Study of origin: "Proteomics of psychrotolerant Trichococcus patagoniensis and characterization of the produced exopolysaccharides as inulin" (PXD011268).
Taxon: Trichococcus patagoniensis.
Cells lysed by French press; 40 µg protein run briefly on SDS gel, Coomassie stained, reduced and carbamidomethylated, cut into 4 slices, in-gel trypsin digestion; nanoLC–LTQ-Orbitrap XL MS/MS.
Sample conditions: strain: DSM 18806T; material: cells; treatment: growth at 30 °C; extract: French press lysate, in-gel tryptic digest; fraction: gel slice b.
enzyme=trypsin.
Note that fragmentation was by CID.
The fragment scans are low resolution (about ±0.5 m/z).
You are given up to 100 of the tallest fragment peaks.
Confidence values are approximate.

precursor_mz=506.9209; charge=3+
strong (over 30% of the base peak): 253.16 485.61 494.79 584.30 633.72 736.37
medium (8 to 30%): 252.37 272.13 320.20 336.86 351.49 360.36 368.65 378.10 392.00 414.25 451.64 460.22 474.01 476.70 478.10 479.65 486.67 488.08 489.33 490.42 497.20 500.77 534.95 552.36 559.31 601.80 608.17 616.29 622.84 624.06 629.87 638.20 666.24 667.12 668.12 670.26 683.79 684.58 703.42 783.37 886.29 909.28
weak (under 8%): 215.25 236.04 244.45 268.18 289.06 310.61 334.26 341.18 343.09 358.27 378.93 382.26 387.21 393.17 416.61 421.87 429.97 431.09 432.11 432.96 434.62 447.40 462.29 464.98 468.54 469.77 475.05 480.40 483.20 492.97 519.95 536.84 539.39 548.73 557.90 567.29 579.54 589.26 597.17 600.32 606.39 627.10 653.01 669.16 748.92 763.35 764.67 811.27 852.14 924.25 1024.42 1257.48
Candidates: {"DHVANM[Oxidation]VLQHNPK": "very high"}
Mods: oxidation on M6 | Error: -0.0 ppm | Backbone bonds with an ion: 7 of 12 | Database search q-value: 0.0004 | Source protein: UDP-glucose 6-dehydrogenase (C8U37_10235, A0A2T5IQ34) | Organism: Trichococcus patagoniensis
Matched peaks:
b(2)	253.16
y(3)-NH3	341.18
y(3)	358.27
y(6)++	368.65
b(7)++	392.00
y(9)++	548.73
y(10)++	584.30
y(11)++	633.72
b(11)++	638.20
b(6)-H2O	666.24
b(6)-H2O M+1	667.12
y(6)	736.37
b(7)	783.37
b(9)	1024.42